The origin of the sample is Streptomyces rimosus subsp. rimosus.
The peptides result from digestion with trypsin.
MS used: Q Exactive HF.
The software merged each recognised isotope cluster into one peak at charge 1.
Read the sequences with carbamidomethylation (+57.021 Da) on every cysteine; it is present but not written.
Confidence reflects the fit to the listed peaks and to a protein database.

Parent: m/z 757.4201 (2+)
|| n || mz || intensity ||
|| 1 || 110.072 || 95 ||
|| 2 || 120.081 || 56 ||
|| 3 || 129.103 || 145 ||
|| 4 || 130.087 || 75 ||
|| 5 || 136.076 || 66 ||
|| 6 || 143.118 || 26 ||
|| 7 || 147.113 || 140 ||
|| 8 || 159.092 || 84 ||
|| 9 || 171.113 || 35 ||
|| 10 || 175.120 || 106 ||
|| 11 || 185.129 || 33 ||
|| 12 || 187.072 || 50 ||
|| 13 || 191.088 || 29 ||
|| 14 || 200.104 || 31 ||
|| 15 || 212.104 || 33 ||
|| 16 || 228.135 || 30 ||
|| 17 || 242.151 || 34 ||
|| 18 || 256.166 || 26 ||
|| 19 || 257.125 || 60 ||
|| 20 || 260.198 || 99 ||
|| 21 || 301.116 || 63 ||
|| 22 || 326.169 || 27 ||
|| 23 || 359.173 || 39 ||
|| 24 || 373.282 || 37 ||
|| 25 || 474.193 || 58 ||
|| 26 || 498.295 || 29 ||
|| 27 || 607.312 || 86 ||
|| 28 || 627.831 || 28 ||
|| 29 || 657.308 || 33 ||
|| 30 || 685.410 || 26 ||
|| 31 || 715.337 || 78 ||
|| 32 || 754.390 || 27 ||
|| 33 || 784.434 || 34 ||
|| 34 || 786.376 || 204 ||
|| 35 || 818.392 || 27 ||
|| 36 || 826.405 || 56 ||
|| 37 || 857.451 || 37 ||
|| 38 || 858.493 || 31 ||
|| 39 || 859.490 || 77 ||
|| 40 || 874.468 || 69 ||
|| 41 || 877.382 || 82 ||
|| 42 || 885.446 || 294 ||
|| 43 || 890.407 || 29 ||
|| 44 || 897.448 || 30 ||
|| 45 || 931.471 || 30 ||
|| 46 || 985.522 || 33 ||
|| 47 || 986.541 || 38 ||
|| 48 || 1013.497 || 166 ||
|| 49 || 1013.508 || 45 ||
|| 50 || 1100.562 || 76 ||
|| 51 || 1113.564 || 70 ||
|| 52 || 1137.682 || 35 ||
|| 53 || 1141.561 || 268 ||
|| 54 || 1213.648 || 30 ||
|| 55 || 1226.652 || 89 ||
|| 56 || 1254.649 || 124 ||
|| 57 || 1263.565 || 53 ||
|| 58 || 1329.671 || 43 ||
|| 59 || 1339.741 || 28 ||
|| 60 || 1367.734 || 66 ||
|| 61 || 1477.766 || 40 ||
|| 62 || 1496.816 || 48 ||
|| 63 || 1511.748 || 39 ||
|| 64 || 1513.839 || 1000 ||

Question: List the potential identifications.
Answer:
- SRDDLQAVQQLLK - 0.99

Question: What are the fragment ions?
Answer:
mz,ion
129.103,y1-18
130.087,y1-17
147.113,y1
260.198,y2
373.282,y3
474.193,b4
627.831,b11^2
715.337,b6
786.376,b7
857.451,a8
885.446,b8
1013.497,b9
1113.564,a10
1141.561,b10
1226.652,a11
1254.649,b11
1339.741,a12
1367.734,b12
1513.839,prec

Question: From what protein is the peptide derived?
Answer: Nucleotide-binding protein SRIMR7_22155 (SRIMR7_22155, A0ABY3Z4V3), residues 136 to 148.